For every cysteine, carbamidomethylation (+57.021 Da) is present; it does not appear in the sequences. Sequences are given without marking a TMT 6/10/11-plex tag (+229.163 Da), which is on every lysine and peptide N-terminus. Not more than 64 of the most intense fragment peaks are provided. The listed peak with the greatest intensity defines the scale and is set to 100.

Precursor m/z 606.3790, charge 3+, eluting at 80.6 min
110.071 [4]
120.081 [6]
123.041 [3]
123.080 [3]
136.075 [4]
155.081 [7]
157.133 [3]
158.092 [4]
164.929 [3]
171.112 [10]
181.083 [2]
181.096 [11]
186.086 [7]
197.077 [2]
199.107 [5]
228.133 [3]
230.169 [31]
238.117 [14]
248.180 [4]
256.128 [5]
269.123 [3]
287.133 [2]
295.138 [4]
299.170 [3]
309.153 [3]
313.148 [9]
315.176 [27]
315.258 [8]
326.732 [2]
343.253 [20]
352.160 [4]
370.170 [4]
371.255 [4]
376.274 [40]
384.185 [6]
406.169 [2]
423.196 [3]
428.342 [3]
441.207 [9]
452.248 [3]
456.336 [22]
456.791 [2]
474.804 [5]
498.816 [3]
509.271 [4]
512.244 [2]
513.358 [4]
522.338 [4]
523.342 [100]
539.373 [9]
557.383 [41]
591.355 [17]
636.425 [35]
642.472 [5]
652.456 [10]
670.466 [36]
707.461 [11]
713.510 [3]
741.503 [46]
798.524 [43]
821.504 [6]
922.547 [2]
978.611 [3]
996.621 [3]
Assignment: IITLAGPTNAIFK (confidence 99%)
Modified residues: only the fixed ones
Monoisotopic mass: 1816.1228 Da
Cleavages seen: 12 of 12
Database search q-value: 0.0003
Protein's organism: Mus musculus
Order not fixed by the main ion series: none
Peak assignments: 120.081 -> Imm-F; 155.081 -> int GP; 158.092 -> int NA-CO; 171.112 -> int PT-CO; 181.096 -> int PT-H2O; 186.086 -> int NA; 199.107 -> int PT; 230.169 -> intact tag; 238.117 -> int GPT-H2O; 256.128 -> int GPT; 269.123 -> int TNA-H2O; 287.133 -> int TNA; 295.138 -> int PTN-H2O; 299.170 -> int NAI; 313.148 -> int PTN; 315.258 -> a1+; 343.253 -> b1+; 370.170 -> int GPTN; 376.274 -> y1+; 384.185 -> int PTNA; 428.342 -> a2+; 456.336 -> b2+; 523.342 -> y2+; 539.373 -> b3-H2O+; 557.383 -> b3+; 636.425 -> y3+; 642.472 -> a4+; 652.456 -> b4-H2O+; 670.466 -> b4+; 707.461 -> y4+; 713.510 -> a5+; 741.503 -> b5+; 798.524 -> b6+; 821.504 -> y5+; 922.547 -> y6+; 978.611 -> b8-H2O+; 996.621 -> b8+

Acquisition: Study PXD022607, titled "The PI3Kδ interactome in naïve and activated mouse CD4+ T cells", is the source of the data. Taxon: Mus musculus. The sample: material: CD4+ T cell blasts; extract: streptavidin affinity purification; mixed: p110δ-AviTag vs control pull-down, unstimulated vs TCR-stimulated. The proteins underwent trypsin digestion. The fragmentation method was HCD, and the measurements were made on Q Exactive Plus.